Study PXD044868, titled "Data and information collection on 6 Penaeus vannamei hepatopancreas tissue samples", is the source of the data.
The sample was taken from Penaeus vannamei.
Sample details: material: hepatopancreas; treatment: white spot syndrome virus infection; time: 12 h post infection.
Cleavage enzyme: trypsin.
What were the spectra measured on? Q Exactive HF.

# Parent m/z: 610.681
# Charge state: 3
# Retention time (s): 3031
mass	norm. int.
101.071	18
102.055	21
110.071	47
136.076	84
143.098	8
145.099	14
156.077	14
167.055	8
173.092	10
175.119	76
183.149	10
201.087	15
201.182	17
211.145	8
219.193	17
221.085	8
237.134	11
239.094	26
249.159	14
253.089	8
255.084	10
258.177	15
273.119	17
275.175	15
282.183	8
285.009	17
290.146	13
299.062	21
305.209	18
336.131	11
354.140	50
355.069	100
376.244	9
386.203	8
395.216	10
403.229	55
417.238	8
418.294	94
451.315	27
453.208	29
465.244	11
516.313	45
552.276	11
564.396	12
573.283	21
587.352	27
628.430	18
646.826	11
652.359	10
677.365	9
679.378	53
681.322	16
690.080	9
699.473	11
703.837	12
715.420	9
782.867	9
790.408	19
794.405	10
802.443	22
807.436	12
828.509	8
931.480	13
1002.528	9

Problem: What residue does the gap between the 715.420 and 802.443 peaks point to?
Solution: Measured gap 87.023 versus residue mass 87.032: a match to serine (S).

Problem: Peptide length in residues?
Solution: Residues: 14.

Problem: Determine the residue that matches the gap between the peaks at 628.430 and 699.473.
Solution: The observed gap, 71.043, agrees with the residue mass of alanine (A), 71.037.

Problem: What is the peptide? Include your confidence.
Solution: [+304.2054]-IPLAEAESQGLLER 99%

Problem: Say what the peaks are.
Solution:
Q immonium 101.071
E immonium 102.055
y1 175.119
int SQG 273.119
int PLA 282.183
int SQGL 386.203
y3 417.238
b1 418.294
y5 587.352
b3 628.430
b4 699.473
y6 715.420
y7 802.443
b5 828.509
y8 931.480
y9 1002.528

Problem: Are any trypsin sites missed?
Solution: It has none.